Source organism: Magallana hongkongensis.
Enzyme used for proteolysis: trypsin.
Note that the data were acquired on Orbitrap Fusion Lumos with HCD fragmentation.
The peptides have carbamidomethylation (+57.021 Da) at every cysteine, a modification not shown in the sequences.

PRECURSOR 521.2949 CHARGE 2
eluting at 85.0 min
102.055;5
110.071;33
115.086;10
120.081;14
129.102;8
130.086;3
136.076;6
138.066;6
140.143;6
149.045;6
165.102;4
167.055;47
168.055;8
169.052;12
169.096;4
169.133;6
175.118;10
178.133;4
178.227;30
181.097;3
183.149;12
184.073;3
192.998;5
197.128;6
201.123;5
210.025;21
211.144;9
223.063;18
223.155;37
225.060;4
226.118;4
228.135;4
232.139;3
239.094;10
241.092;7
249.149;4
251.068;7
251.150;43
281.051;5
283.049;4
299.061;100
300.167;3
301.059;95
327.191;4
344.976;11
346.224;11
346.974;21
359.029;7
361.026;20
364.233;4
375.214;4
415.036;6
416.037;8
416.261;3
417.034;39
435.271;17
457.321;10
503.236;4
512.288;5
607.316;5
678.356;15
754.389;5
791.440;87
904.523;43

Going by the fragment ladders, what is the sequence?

The precursor is at m/z 521.2949, its charge is 2+, and its neutral mass is 1040.575 Da.

The y-ion series, read from the C-terminus, with a start of 19.018 (water plus a proton):
y1 175.118: +156.100 = R
y3 435.271: +260.153 = perhaps F + L/I (order unknown)
y5 678.356: +243.085 = perhaps D + Q, or E + N, or G + W (order unknown)
y6 791.440: +113.084 = L/I
y7 904.523: +113.083 = L/I
What is left from the last y ion to MH+: 137.06 = H

b series | from N-terminus | start H+ (1.007):
b2 251.150: +250.143 = perhaps H + L/I (order unknown)
b3 364.233: +113.083 = L/I
b5 607.316: +243.083 = perhaps D + Q, or E + N, or G + W (order unknown)
b6 754.389: +147.073 = F
Subtract the last b ion from the whole peptide (MH+, less water): 269.18 = perhaps L/I + R (order unknown)

From b 754.389, y 175.118 and the neutral mass: 113.08 = L/I

Partial sequence: HLL(243.083 Da)FLR. Mass does not tell L from I, so L stands for either.

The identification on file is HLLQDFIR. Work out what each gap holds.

243.083 Da is QD, whose residues add up to 243.086.
The whole peptide comes to 1040.577 Da, against 1040.575 measured.

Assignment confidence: 99%
Peak labels: 110.071 = imm H | 120.081 = imm F | 175.118 = y1 | 223.155 = a2 | 251.150 = b2 | 346.224 = b3-H2O | 364.233 = b3 | 435.271 = y3 | 512.288 = parent-H2O 2+ | 607.316 = b5 | 678.356 = y5 | 754.389 = b6 | 791.440 = y6 | 904.523 = y7